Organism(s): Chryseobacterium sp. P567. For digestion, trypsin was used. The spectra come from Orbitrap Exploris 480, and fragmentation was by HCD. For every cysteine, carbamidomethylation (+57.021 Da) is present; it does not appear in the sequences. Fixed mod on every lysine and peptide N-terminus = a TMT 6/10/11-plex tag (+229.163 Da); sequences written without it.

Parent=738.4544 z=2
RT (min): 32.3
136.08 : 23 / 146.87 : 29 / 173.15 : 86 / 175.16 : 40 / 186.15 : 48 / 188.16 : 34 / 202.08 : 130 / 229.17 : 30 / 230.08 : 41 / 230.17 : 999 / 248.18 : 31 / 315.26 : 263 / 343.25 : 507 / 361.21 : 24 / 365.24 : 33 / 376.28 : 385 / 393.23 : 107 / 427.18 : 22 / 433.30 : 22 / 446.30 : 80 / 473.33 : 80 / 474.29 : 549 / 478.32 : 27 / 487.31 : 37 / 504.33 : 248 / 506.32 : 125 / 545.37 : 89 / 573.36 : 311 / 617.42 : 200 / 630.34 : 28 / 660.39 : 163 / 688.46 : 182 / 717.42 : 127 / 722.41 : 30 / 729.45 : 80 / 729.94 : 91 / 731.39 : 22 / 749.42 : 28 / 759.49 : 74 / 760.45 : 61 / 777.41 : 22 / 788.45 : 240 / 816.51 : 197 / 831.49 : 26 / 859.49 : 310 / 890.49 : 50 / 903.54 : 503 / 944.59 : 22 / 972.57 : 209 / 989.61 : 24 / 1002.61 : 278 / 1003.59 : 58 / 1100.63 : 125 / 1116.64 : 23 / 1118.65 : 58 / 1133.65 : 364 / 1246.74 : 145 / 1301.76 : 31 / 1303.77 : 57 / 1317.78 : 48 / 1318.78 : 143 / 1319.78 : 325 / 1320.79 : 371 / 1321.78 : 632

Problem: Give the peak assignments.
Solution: y1 at 376.28 | y2 at 504.33 | y3 at 617.42 | y4 at 688.46 | y5 at 759.49 | y6 at 816.51 | y7 at 903.54 | y8 at 1002.61 | y9 at 1133.65 | b1 at 343.25 | b2 at 474.29 | b3 at 573.36 | b4 at 660.39 | b5 at 717.42 | b6 at 788.45 | b7 at 859.49 | b8 at 972.57 | b9 at 1100.63 | y2-NH3 at 487.31 | a1 at 315.26 | a2 at 446.30 | a3 at 545.37 | a6 at 760.45 | a7 at 831.49 | a8 at 944.59 | prec-H2O²⁺ at 729.45 | prec-NH3²⁺ at 729.94 | cleaved tag at 230.17

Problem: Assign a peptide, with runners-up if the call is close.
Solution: LMVSGAALQK, probability 99%

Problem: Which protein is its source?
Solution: Acyl-CoA dehydrogenase (AOB46_11040, A0A0N1KSR3, Chryseobacterium indologenes), residues 473 to 482 (not unique: other genes encoding it, 5).

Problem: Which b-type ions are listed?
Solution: b1, b2, b3, b4, b5, b6, b7, b8 and b9.

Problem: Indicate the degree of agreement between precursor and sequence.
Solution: Error in ppm: -0.3 (calculated m/z 738.4546).

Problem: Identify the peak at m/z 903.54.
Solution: That peak, m/z 903.54, is y7: the last 7 residues (SGAALQK), charge 1+.